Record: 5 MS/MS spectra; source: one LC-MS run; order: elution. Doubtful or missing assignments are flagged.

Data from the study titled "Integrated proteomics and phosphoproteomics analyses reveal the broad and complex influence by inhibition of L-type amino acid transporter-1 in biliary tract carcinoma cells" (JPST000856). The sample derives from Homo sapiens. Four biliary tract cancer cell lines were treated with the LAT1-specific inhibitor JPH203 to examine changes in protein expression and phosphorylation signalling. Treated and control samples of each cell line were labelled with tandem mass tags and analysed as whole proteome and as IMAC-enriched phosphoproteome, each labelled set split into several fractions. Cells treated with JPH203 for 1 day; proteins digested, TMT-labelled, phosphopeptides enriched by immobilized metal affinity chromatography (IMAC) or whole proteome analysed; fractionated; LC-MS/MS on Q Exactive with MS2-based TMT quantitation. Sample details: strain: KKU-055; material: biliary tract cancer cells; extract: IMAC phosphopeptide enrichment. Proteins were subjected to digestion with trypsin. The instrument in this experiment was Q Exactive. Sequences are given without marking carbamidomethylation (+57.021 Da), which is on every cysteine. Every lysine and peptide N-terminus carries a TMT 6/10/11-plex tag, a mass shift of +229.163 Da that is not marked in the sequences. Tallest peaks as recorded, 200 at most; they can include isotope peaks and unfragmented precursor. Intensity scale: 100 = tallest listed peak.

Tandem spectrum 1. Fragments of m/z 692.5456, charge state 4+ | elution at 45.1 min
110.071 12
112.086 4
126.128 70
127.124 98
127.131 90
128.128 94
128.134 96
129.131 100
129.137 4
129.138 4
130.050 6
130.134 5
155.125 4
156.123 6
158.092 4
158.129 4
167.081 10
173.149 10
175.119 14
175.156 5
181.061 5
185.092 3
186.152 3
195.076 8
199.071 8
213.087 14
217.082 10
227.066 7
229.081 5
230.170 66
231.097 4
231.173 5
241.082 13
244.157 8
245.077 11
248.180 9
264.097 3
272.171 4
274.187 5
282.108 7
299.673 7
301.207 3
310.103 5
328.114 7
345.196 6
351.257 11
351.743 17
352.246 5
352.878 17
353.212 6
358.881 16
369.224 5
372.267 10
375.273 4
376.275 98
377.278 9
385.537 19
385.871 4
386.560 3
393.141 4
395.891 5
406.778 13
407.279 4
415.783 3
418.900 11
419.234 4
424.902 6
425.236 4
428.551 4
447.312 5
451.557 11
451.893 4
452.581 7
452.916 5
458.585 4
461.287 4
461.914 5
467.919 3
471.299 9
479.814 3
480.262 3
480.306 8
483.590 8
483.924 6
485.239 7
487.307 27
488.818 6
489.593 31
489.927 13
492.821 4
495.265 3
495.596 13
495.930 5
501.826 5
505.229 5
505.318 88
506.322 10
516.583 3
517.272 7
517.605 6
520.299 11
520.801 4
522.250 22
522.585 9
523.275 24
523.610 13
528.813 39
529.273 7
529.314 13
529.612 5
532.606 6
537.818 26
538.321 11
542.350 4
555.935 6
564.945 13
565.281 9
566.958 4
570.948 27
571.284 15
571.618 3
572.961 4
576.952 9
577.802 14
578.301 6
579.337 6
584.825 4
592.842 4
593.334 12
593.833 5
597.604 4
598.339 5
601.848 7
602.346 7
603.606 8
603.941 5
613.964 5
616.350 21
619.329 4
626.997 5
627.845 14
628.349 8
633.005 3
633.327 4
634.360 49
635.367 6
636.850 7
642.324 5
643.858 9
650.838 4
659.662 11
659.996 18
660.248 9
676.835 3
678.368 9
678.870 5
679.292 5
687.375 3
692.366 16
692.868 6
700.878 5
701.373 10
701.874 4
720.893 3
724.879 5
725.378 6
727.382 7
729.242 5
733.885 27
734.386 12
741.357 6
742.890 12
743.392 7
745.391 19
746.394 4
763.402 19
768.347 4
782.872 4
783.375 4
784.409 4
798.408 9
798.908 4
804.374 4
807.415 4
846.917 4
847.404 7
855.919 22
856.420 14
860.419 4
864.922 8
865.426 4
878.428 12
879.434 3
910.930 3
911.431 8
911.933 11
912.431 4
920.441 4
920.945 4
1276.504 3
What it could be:
- KRS(+79.97)EDES(+79.97)ET(+79.97)EDEEEK	0.98
Matched peaks:
129.131,reporter
376.275,y1
127.124,reporter
128.134,reporter
128.128,reporter
127.131,reporter
505.318,y2
126.128,reporter
230.170,tag ion
634.360,y3
528.813,b5-H3PO4^2+
487.307,y2-H2O
616.350,y3-H2O
385.537,b5^3+
763.402,y4
745.391,y4-H2O
577.802,b5^2+
406.778,b3-H3PO4^2+
529.314,b5-H3PO4^2+ isotope
593.334,b6-H3PO4^2+
878.428,y5
506.322,y2 isotope
372.267,b2^2+
471.299,b4-H3PO4^2+
377.278,y1 isotope
244.157,y2-H2O^2+
741.357,b8-H3PO4^2+
578.301,b5^2+ isotope
635.367,y3 isotope
593.833,b6-H3PO4^2+ isotope
231.173,tag ion isotope
642.324,b6^2+
130.134,reporter
385.871,b5^3+ isotope
746.394,y4-H2O isotope
428.551,b6^3+
112.086,Imm-R-NH3
860.419,y5-H2O
129.138,reporter
129.137,reporter
407.279,b3-H3PO4^2+ isotope
676.835,b7-H3PO4^2+
879.434,y5 isotope

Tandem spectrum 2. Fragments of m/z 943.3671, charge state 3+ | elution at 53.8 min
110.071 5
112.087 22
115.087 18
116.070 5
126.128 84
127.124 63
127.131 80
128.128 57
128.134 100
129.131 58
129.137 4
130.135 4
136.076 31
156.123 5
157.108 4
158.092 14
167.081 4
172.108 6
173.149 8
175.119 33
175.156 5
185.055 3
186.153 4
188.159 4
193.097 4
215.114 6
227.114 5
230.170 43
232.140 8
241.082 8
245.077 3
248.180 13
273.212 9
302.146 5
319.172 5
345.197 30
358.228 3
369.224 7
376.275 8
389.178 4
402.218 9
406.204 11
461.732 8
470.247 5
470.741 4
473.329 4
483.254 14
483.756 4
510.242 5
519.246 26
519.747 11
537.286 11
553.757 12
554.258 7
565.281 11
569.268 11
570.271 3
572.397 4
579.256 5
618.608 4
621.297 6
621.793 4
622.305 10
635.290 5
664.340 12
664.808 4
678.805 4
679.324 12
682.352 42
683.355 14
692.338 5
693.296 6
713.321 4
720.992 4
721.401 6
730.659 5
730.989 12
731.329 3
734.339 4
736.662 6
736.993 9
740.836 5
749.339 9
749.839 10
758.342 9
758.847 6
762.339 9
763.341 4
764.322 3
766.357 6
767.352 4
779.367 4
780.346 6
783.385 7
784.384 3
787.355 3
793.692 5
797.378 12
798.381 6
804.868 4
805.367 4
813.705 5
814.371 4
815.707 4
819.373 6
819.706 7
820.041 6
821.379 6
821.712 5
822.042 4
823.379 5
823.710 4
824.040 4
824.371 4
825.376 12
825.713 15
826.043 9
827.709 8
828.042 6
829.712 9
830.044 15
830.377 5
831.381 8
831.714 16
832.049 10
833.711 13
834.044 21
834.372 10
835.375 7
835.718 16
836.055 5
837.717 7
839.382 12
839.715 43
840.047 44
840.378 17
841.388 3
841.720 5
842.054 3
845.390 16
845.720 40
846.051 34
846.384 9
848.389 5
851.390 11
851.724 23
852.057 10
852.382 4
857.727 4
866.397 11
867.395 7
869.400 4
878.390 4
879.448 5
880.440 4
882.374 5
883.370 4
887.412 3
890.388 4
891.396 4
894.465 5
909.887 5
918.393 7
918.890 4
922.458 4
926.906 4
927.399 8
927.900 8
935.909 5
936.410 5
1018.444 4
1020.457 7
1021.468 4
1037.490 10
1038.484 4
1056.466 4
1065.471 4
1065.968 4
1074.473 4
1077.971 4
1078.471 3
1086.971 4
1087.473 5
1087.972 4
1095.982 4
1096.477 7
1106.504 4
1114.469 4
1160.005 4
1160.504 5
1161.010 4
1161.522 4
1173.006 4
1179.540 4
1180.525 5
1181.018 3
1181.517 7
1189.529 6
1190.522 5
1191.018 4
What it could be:
- DGYGGSRDS(+79.97)YS(+79.97)S(+79.97)SRSDLYSSGR	0.20
- DGYGGSRDSY(+79.97)S(+79.97)SSRS(+79.97)DLYSSGR	0.20
- DGYGGSRDSY(+79.97)SS(+79.97)SRS(+79.97)DLYSSGR	0.20
- DGYGGSRDSYS(+79.97)S(+79.97)SRS(+79.97)DLYSSGR	0.15
Localization is not certain.
Matched peaks, assuming the first:
128.134,reporter
126.128,reporter
127.131,reporter
127.124,reporter
129.131,reporter
128.128,reporter
230.170,tag ion
682.352,y6
175.119,y1
136.076,Imm-Y
345.197,b1
519.246,b8^2+
112.087,Imm-R-NH3
158.092,y1-NH3
683.355,y6 isotope
797.378,y7
553.757,b9-H3PO4^2+
679.324,b5
664.340,y6-H2O
866.397,y8-H2O
569.268,y5
565.281,b3
537.286,a3
406.204,y4
519.747,b8^2+ isotope
622.305,b4
1037.490,b8
402.218,b2
232.140,y2
461.732,b7^2+
867.395,y8-H2O isotope
1020.457,b8-NH3
554.258,b9-H3PO4^2+ isotope
780.346,y7-NH3
215.114,y2-NH3
798.381,y7 isotope
766.357,b6
319.172,y3
635.290,b10-H3PO4^2+
510.242,b8-H2O^2+
894.465,a7
302.146,y3-NH3
922.458,b7
1106.504,b9-H3PO4
389.178,y4-NH3
1021.468,b8-NH3 isotope
779.367,y7-H2O
129.137,reporter
130.135,reporter
157.108,y1-H2O
570.271,y5 isotope

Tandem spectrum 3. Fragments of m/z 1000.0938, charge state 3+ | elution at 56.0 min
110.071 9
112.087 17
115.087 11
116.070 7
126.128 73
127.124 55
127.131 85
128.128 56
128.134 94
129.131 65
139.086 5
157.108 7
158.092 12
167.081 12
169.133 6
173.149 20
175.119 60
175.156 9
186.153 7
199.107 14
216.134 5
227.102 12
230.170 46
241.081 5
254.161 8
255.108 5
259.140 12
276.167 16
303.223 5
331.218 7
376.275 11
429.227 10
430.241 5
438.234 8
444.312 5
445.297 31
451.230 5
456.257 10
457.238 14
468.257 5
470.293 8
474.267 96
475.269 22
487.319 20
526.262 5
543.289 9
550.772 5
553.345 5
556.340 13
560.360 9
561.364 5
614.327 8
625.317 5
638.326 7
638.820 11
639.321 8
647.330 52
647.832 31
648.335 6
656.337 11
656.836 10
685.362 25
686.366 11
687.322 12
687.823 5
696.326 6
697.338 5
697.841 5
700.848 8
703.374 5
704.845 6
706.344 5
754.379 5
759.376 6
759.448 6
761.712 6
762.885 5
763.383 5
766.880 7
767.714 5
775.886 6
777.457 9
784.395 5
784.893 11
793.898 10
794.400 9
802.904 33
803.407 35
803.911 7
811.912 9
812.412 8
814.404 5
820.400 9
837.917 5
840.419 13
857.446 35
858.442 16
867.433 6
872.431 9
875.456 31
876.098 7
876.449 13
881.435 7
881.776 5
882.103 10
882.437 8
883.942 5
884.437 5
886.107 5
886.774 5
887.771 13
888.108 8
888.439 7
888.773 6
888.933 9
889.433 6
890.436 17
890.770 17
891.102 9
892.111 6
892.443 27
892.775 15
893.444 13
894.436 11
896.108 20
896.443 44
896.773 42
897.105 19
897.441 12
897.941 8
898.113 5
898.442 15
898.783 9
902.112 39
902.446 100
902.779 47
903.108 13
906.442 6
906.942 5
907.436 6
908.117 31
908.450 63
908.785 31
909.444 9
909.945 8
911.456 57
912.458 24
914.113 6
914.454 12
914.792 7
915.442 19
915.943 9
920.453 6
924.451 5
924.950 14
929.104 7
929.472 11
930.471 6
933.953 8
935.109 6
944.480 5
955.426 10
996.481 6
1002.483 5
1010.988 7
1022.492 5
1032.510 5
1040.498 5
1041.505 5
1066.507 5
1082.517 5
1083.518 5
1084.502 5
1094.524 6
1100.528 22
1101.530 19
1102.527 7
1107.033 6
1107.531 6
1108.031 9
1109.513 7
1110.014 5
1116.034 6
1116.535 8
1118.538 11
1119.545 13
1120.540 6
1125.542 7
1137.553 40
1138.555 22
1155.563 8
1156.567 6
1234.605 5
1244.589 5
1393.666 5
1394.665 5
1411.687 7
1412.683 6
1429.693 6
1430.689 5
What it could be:
- TRS(+79.97)WDSSS(+79.97)PVDRPEPEAAS(+79.97)PTTR	0.45
- TRSWDS(+79.97)SS(+79.97)PVDRPEPEAAS(+79.97)PTTR	0.15
- TRS(+79.97)WDS(+79.97)SSPVDRPEPEAAS(+79.97)PTTR	0.10
- TRS(+79.97)WDSS(+79.97)SPVDRPEPEAAS(+79.97)PTTR	0.10
Localization is not certain.
Matched peaks, assuming the first:
474.267,y4
128.134,reporter
127.131,reporter
126.128,reporter
129.131,reporter
175.119,y1
911.456,y9-H3PO4
128.128,reporter
127.124,reporter
647.330,y12-H3PO4^2+
230.170,tag ion
1137.553,y11-H3PO4
857.446,b5-H3PO4
803.407,y15-H3PO4^2+ isotope
802.904,y15-H3PO4^2+
647.832,y12-H3PO4^2+ isotope
685.362,y7-H3PO4
912.458,y9-H3PO4 isotope
1138.555,y11-H3PO4 isotope
475.269,y4 isotope
487.319,b2
112.087,Imm-R-NH3
858.442,b5-H3PO4 isotope
276.167,y2
457.238,y4-NH3
556.340,b3-H3PO4
158.092,y1-NH3
259.140,y2-NH3
686.366,y7-H3PO4 isotope
429.227,b5-H3PO4^2+
456.257,y4-H2O
955.426,b5
543.289,y5-H3PO4
470.293,b2-NH3
614.327,y6-H3PO4
331.218,b1
157.108,y1-H2O
803.911,y15-H3PO4^2+ 2nd isotope
704.845,y13-H3PO4^2+
648.335,y12-H3PO4^2+ 2nd isotope
696.326,y12^2+
468.257,internal PVDR
303.223,a1
1041.505,y10-H3PO4 isotope
814.404,y8-H3PO4
754.379,y14-H3PO4^2+
1040.498,y10-H3PO4
944.480,b6-H3PO4

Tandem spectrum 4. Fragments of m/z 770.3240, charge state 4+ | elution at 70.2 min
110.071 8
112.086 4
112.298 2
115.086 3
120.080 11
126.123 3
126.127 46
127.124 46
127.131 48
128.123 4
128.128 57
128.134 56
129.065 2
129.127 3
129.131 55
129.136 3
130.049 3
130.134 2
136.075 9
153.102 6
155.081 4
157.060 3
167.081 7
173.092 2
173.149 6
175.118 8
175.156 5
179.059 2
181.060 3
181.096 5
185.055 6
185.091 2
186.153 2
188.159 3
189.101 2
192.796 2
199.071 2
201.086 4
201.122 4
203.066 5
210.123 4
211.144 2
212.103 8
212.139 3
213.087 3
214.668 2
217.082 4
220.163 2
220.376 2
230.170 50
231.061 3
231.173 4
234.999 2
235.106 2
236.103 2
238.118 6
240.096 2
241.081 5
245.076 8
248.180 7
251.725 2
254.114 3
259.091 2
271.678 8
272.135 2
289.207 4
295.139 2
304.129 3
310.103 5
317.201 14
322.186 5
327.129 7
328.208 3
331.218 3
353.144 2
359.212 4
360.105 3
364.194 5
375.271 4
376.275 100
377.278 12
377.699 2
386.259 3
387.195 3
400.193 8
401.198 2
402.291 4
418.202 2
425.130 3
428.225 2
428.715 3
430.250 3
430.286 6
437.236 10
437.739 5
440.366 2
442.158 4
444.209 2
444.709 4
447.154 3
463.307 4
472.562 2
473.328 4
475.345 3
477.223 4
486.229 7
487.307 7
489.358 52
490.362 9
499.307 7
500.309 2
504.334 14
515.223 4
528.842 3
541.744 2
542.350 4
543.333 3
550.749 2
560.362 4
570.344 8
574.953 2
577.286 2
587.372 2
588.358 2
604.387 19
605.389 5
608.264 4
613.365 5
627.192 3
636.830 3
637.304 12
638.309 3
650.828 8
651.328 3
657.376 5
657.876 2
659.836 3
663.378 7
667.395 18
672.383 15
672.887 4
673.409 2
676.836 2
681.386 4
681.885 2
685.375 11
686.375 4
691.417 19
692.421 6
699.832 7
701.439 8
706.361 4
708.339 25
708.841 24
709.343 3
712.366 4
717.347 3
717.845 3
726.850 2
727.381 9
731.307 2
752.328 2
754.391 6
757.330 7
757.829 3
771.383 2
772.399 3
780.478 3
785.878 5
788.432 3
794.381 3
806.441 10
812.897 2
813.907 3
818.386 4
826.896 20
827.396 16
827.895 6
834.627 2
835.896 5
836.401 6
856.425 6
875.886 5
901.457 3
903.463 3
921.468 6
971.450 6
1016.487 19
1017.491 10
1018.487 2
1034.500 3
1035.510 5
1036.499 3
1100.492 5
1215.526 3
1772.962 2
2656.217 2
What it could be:
- SIS(+79.97)ADS(+79.97)FDQRDPGT(+79.97)PNDDSDIK	0.95
Matched peaks:
376.275,y1
128.128,reporter
128.134,reporter
129.131,reporter
489.358,y2
230.170,tag ion
127.131,reporter
126.127,reporter
127.124,reporter
691.417,y4
604.387,y3
317.201,b1
377.278,y1 isotope
120.080,Imm-F
685.375,b5-H3PO4
806.441,y5
490.362,y2 isotope
570.344,b4-H3PO4
400.193,internal DQR
327.129,internal PND
499.307,b3-H3PO4
757.330,b11-H3PO4^2+
430.286,b2
692.421,y4 isotope
921.468,y6
1035.510,y7
605.389,y3 isotope
112.086,Imm-R-NH3
402.291,a2
231.173,tag ion isotope
289.207,a1
686.375,b5-H3PO4 isotope
128.123,reporter
442.158,internal PNDD
515.223,internal DQRD
129.127,reporter
757.829,b11-H3PO4^2+ isotope
129.136,reporter
126.123,reporter
903.463,y6-H2O
788.432,y5-H2O
673.409,y4-H2O
130.134,reporter
500.309,b3-H3PO4 isotope
401.198,internal DQR isotope

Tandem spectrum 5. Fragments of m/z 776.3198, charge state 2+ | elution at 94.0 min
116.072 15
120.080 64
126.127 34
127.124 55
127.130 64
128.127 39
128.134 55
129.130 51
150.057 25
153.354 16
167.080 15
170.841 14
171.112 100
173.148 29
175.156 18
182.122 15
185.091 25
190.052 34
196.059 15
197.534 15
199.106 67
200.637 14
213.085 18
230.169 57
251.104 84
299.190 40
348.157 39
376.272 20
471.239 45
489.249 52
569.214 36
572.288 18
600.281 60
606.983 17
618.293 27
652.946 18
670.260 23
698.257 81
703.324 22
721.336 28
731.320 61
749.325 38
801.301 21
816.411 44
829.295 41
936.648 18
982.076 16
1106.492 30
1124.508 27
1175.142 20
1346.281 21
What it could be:
- S(+79.97)GDEMIFDPTM	0.99
Matched peaks:
251.104,y2
698.257,b4
120.080,Imm-F
127.130,reporter
731.320,b5-H3PO4
600.281,b4-H3PO4
230.169,tag ion
127.124,reporter
128.134,reporter
129.130,reporter
471.239,b3-H3PO4
829.295,b5
128.127,reporter
348.157,y3
569.214,b3
126.127,reporter
1106.492,b8-H3PO4
150.057,y1
670.260,a4
801.301,a5